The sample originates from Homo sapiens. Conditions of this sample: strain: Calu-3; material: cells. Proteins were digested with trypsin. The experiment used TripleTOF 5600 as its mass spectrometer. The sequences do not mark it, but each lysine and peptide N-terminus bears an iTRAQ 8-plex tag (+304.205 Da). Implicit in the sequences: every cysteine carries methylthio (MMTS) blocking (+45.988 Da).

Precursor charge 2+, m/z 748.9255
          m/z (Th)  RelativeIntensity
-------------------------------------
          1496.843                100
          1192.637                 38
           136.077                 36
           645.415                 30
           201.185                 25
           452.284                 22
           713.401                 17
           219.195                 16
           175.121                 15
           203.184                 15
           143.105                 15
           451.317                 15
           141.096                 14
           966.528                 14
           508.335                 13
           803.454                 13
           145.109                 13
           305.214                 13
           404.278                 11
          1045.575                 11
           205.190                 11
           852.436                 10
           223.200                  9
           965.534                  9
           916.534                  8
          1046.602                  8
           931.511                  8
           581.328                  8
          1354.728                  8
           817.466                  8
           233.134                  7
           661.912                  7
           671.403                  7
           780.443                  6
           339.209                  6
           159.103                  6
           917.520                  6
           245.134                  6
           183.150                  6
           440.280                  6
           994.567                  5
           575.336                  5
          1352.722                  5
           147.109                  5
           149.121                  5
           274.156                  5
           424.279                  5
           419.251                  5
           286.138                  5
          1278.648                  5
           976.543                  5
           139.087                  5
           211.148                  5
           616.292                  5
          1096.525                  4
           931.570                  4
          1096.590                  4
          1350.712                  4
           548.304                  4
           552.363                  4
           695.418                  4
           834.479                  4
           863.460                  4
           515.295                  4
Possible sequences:
  FEVGDIMLIR (confident)
Modified residues: only the fixed ones; Precursor error: -0.7 ppm; Explained intensity: 19%; Backbone bonds with an ion: 6 of 9; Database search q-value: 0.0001; Protein match: Purine nucleoside phosphorylase (PNP, P00491); Residues: 124-133; Species: Homo sapiens; Residues whose order the peaks leave open: G4-D5, M7-I9
Fragment assignments: {"645.415": "y5", "452.284": "b1", "175.121": "y1", "305.214": "whole tag", "1045.575": "y9", "852.436": "b5", "965.534": "b6", "916.534": "y8", "581.328": "b2", "817.466": "y7"}